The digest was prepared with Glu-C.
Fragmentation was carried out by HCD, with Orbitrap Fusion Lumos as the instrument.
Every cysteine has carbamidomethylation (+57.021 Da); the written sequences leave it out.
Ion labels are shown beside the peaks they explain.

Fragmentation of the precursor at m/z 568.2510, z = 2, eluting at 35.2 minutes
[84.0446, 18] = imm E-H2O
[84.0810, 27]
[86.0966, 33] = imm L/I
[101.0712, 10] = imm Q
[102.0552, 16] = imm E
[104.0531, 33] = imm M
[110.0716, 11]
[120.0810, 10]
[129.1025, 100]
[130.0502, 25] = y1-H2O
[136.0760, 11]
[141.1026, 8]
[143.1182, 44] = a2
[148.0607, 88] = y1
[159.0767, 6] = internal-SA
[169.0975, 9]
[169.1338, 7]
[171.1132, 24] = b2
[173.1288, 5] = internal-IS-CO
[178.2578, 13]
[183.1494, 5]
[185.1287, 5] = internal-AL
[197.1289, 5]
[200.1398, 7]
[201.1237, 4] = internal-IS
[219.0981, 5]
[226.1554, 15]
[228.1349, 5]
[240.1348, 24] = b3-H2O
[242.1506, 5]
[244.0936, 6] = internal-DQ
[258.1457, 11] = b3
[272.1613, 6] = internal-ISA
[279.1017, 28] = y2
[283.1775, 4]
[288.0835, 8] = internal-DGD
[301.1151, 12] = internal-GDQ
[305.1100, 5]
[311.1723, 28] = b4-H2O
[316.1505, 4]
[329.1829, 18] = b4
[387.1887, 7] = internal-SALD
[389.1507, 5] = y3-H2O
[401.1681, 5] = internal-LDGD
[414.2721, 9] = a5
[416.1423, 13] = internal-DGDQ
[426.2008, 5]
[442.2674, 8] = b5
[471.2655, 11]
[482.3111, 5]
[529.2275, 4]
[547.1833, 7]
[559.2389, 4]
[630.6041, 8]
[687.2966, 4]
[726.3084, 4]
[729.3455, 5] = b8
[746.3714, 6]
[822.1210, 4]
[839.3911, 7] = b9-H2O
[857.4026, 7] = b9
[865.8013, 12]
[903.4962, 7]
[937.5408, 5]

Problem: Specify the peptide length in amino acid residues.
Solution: 11 residues long.

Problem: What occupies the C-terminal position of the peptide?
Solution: E, that is, glutamate.

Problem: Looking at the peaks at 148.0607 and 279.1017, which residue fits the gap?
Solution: A gap of 131.0410 fits methionine (M), residue mass 131.0405.

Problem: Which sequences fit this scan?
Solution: GISALDGDQME - 99%

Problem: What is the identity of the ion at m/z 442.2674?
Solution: The peak at m/z 442.2674 is b5: the first 5 residues (GISAL), charge 1+.

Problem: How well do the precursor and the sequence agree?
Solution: Using the theoretical m/z of 568.2504, one obtains an error of +1.0 ppm.

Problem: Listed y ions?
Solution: y1 and y2.

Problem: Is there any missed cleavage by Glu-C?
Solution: No.